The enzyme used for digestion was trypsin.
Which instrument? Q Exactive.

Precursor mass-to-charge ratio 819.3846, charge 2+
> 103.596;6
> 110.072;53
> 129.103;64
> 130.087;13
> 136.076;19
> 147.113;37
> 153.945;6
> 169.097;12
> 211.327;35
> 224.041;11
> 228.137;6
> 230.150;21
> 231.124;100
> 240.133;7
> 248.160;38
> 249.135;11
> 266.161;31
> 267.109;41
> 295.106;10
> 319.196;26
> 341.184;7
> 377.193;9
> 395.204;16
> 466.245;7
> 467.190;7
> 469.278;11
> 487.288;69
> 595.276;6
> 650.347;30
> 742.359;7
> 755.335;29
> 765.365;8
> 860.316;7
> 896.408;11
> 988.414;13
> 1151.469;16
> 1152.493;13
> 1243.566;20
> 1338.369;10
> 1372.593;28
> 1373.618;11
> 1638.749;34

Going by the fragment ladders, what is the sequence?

The uncharged mass of the precursor at m/z 819.3846 (2+) is 1636.755 Da.

The y series is read from the C-terminus and starts from water plus a proton (19.018):
y1 147.113: +128.095 = K
y2 248.160: +101.047 = T
y3 319.196: +71.036 = A
y5 487.288: +168.092 = maybe A + P; order not shown
y6 650.347: +163.059 = Y
y7 765.365: +115.018 = D
y8 896.408: +131.043 = M
y? 1243.566: +347.158 = a gap, not read here
y? 1372.593: +129.027 = E
Gap between the last y ion and the whole peptide (MH+): 265.17 = maybe H + K; order not shown

Start at 1.007 (a proton) and follow the b series from the N-terminus:
b2 266.161: +265.154 = maybe H + K; order not shown
b3 395.204: +129.043 = E
b4 466.245: +71.041 = A
b5 595.276: +129.031 = E
b6 742.359: +147.083 = F
b8 988.414: +246.055 = maybe D + M; order not shown
b9 1151.469: +163.055 = Y

Combined: [gap 265.154]EAEFMDY[gap 168.092]ATK. These steps give only the mass of each gap.

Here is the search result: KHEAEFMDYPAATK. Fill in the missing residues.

- KH: calculated 265.154, observed 265.154
- PA: calculated 168.090, observed 168.092
The whole peptide comes to 1636.756 Da, against 1636.755 measured.

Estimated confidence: very high, 99%
Peak assignments: 110.07 -> imm. H, 129.10 -> y1-H2O, 130.09 -> y1-NH3, 136.08 -> imm. Y, 147.11 -> y1, 169.10 -> int. PA, 230.15 -> y2-H2O, 240.13 -> int. PAA, 248.16 -> y2, 249.14 -> b2-NH3, 266.16 -> b2, 267.11 -> int. HE, 319.20 -> y3, 341.18 -> int. PAAT, 377.19 -> b3-H2O, 395.20 -> b3, 466.25 -> b4, 467.19 -> int. HEAE, 469.28 -> y5-H2O, 487.29 -> y5, 595.28 -> b5, 650.35 -> y6, 742.36 -> b6, 755.34 -> y13 2+, 765.37 -> y7, 896.41 -> y8, 988.41 -> b8, 1151.47 -> b9, 1243.57 -> y11, 1372.59 -> y12